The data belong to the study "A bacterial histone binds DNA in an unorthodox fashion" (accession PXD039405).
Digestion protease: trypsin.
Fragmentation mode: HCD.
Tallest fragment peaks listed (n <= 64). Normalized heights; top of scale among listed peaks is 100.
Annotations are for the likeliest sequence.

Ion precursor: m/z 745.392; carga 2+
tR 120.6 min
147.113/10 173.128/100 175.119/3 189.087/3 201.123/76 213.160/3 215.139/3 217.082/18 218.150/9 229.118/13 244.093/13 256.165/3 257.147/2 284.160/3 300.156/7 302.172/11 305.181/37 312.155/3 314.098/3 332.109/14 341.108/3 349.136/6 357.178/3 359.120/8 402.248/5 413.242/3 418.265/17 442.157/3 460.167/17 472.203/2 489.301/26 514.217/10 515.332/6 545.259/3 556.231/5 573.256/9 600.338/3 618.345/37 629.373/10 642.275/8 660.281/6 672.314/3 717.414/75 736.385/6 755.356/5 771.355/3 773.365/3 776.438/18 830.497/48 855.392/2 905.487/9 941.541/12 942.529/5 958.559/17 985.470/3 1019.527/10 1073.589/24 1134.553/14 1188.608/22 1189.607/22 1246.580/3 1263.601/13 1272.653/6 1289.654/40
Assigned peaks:
y1 +K	147.113
y2 +A	218.150
y3 +S	305.181
y4 +L	418.265
y5 +A	489.301
y6 +E	618.345
y7 +V	717.414
y8 +I	830.497
y9 +Q	958.559
y10 +D	1073.589
y11 +N[Deamidated]	1188.608
y12 +T	1289.654
b2 +SL	201.123
b3 +T	302.172
b6 +N[Deamidated]DQ	660.281
b7 +I	773.365
y6-H2O	600.338
b3-H2O	284.160
b5-H2O	514.217
b6-H2O	642.275
b7-H2O	755.356
a2	173.128
precursor-H2O++	736.385
int(TN[Deamidated]-CO)	189.087
int(IV)	213.160
int(LT)	215.139
int(TN[Deamidated])	217.082
int(VE)	229.118
int(DQ)	244.093
int(VEA)	300.156
int(TN[Deamidated]D-H2O)	314.098
int(TN[Deamidated]D)	332.109
int(DQI)	357.178
int(N[Deamidated]DQ)	359.120
int(IVEA)	413.242
int(TN[Deamidated]DQ)	460.167
int(N[Deamidated]DQI)	472.203
y11 M+1	1189.607
Sequence: SLTN[Deamidated]DQIVEALSAK (confidence 99%)
Calculated mass: 1488.7672 Da
Bonds covered: 12 of 13
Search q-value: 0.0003
Protein: Large ribosomal subunit protein bL12 (rplL, Q6MJ06)
Protein's organism: Bdellovibrio bacteriovorus